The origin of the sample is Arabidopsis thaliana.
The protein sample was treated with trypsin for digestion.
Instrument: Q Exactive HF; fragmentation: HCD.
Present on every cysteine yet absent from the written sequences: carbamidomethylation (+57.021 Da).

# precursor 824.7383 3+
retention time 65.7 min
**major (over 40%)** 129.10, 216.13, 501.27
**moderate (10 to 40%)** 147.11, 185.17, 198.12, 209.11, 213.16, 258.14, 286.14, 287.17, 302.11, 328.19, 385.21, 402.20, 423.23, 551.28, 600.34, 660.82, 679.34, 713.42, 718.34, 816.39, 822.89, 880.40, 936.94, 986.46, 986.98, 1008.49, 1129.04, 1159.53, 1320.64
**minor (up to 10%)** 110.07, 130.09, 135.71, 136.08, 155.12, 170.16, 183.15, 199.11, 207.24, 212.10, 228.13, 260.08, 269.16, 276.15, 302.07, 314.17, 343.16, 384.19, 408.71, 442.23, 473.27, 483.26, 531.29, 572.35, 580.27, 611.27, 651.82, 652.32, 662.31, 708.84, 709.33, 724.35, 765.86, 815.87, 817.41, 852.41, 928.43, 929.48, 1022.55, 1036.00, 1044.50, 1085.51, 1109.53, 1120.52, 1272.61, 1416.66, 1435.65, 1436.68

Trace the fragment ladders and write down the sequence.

The precursor at m/z 824.7383, charge 3+, has a neutral mass of 2471.193 Da.

Beginning at water plus a proton (19.018), read the y ions from the C-terminus:
y1 147.11: +128.09 = K
y2 276.15: +129.04 = E
y3 423.23: +147.08 = F
y4 551.28: +128.05 = Q
y5 679.34: +128.06 = Q
y6 816.39: +137.05 = H
y7 929.48: +113.09 = L/I
y8 1044.50: +115.02 = D
y9 1159.53: +115.03 = D
y10 1272.61: +113.08 = L/I
y12 1416.66: +144.05 = possibly G + S
The gap from the last y ion to the whole peptide (MH+) is 1055.54, which corresponds to a gap that this step does not resolve

b series, N-terminal end first, starting from the mass of a proton (1.007):
b2 216.13: +215.12 = possibly K + S
b3 287.17: +71.04 = A
b4 402.20: +115.03 = D
b5 501.27: +99.07 = V
b6 600.34: +99.07 = V
b7 713.42: +113.08 = L/I

b 713.42 plus y 1416.66 differs from the neutral mass plus two protons by 343.13 = a gap that this step does not resolve

Reading, N- to C-terminus: <gap 215.12>ADVVL<gap 343.13><gap 144.05>LDDLHQQFEK (unresolved stretches are given as masses). Each L may be isoleucine.

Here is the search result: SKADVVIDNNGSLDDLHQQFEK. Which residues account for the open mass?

215.12 Da is SK, whose residues add up to 215.127.
343.13 Da is DNN, whose residues add up to 343.113.
144.05 Da is GS, whose residues add up to 144.053.
Total: 2471.193 Da calculated, 2471.193 Da from the precursor.

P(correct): 99%
Peak labels:
mz,ion
129.10,y1-H2O
216.13,b2
501.27,b5
816.39,y6
402.20,b4
600.34,b6
185.17,VI-CO internal
986.46,y17++
147.11,y1
1159.53,y9
1129.04,y20++
328.19,VID internal
880.40,y15++
936.94,y16++
385.21,ADVV internal
679.34,y5
551.28,y4
286.14,ADV internal
258.14,y2-H2O
423.23,y3
822.89,y14++
213.16,VI internal
287.17,b3
198.12,b2-H2O
713.42,b7
343.16,IDN internal
269.16,b3-H2O
1044.50,y8
1272.61,y10
276.15,y2
442.23,VIDN internal
580.27,y9++
130.09,y1-NH3
765.86,y13++
473.27,a5
1416.66,y12
929.48,y7
708.84,y12++
483.26,b5-H2O
1036.00,y18++
314.17,DVV internal
408.71,y6++
928.43,y16-NH3++
662.31,y5-NH3
110.07,imm(H)
1120.52,y20-NH3++
384.19,b4-H2O
199.11,b2-NH3